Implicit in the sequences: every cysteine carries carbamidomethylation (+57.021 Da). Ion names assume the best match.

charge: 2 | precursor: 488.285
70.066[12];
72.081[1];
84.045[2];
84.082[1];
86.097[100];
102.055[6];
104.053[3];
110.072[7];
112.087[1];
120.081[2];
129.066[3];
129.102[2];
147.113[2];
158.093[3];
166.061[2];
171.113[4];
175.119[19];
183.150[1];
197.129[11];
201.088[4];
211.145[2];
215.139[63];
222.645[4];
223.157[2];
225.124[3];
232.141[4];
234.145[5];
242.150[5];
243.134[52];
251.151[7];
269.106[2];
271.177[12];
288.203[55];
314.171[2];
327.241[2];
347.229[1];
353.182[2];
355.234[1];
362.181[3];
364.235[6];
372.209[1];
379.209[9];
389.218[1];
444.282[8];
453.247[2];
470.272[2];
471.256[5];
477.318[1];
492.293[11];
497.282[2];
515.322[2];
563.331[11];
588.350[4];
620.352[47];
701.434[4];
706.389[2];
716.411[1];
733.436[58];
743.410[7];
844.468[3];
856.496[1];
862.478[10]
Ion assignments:
175.119  y1+ +R
232.141  y2+ +G
379.209  y3+ +F
492.293  y4+ +L
563.331  y5+ +A
620.352  y6+ +G
733.436  y7+ +L
862.478  y8+ +E
243.134  b2+ +LE
158.093  y1-NH3+
362.181  y3-NH3+
716.411  y7-NH3+
844.468  y8-H2O+
225.124  b2-H2O+
215.139  a2+
129.066  internal-GA
171.113  internal-LG
242.150  internal-LGA
355.234  internal-LGAL
389.218  internal-GALF
84.045  immonium E-H2O
86.097  immonium L/I
102.055  immonium E
112.087  immonium R-NH3
120.081  immonium F
First choice: LELGALFGR 0.99
Mods: none | Chemical formula: C45H74N12O12 | Theoretical neutral mass: 974.5549 Da | Intensity explained: 69% | Backbone bonds with an ion: 8 of 8 | Source protein: tRNA (guanine-N(7)-)-methyltransferase (trmB, Q7N7H9) | Measured neutral mass: 974.555 Da

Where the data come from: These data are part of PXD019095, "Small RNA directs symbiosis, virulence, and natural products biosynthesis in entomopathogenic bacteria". This sample is of Photorhabdus laumondii origin. Digestion protease: trypsin. Which instrument? Q Exactive.